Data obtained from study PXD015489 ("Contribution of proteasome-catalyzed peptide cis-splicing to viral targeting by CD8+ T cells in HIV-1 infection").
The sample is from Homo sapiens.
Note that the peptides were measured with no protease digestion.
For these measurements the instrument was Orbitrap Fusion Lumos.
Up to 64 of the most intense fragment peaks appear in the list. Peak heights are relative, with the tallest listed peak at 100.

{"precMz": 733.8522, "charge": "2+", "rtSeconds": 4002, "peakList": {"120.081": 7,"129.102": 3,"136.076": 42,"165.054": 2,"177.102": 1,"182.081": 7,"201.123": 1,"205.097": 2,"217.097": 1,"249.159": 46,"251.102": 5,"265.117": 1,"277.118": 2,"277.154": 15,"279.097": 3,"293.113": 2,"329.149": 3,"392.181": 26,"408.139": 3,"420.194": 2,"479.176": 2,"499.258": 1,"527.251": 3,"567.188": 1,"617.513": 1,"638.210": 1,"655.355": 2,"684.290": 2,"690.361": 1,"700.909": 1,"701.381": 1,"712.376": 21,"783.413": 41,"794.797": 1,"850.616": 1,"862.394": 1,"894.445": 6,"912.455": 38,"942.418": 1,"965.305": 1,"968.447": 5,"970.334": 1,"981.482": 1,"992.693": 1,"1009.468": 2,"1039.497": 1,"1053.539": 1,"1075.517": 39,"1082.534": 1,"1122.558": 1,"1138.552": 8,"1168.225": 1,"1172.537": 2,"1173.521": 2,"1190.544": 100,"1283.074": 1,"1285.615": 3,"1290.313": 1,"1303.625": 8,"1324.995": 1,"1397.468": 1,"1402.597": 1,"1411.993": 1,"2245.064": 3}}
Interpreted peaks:
182.081  y1+
329.149  y2+
499.258  y4+
655.355  y5+
712.376  y6+
783.413  y7+
912.455  y8+
1075.517  y9+
1190.544  y10+
1303.625  y11+
277.154  b2+
392.181  b3+
684.290  b5+
968.447  b8+
1138.552  b10+
1285.615  b11+
894.445  y8-H2O+
1172.537  y10-H2O+
1173.521  y10-NH3+
249.159  a2+
177.102  int. GF-CO
205.097  int. GF
251.102  int. DY-CO
265.117  int. YE-CO
279.097  int. DY
293.113  int. YE
408.139  int. DYE
479.176  int. DYEA
120.081  imm. F
136.076  imm. Y
ID: YLDYEAGRLGFY
Estimated probability: 0.99
Other contenders: n/a
Chemical formula: C70H95N15O20
Monoisotopic mass: 1465.6878 Da
Mass error: +1.4 ppm
Share of listed intensity explained: 90%
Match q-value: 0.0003
Protein match: E3 ubiquitin-protein ligase TRIM41 (TRIM41, Q8WV44)
Location: 582-593
Neutral mass: 1465.690 Da
Order taken from the database: L9-G10